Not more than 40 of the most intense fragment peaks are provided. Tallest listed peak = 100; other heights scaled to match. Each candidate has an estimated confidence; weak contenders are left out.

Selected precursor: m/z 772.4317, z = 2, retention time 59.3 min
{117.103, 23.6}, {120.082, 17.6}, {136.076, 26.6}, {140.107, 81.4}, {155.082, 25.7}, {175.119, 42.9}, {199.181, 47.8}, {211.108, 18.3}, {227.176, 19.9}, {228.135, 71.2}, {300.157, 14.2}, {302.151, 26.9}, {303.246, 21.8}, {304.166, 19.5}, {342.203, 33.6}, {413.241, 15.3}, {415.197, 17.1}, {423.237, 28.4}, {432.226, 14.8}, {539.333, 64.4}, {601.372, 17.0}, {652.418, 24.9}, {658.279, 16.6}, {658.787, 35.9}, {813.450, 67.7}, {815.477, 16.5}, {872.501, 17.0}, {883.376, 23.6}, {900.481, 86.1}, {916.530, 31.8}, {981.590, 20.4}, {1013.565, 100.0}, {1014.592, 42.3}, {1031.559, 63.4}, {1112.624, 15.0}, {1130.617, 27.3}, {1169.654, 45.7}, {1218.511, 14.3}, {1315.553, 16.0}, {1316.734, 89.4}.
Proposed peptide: VQFGVLSPDELK[Propionyl]R [highly likely]
Modified residues: propionylation on K12
Molecular formula: C70H114N18O21
Calculated monoisotopic mass: 1542.8406 Da
Error: +5.3 ppm
Share of listed intensity explained: 44%
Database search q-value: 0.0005
Source protein: DNA-directed RNA polymerase II subunit RPB1 (POLR2A, P24928)
Residues: 21-33
Species: Homo sapiens
Order taken from the database: V1-Q2, P8-D9, E10-K12
Assignments:
120.08,imm(F)
175.12,y1
211.11,b2-NH3
228.14,b2
304.17,int. FGV
415.20,b4-NH3
432.23,b4
601.37,y4
813.45,y6
900.48,y7
1013.57,y8
1112.62,y9
1169.65,y10
1316.73,y11

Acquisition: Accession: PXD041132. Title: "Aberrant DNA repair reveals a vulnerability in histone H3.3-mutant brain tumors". The biological source of the sample is Homo sapiens. Sample conditions: strain: U2OS; material: cells (histone gel bands from total extract). The proteins had been digested by trypsin. Instrument = Q Exactive HF; fragmentation = HCD.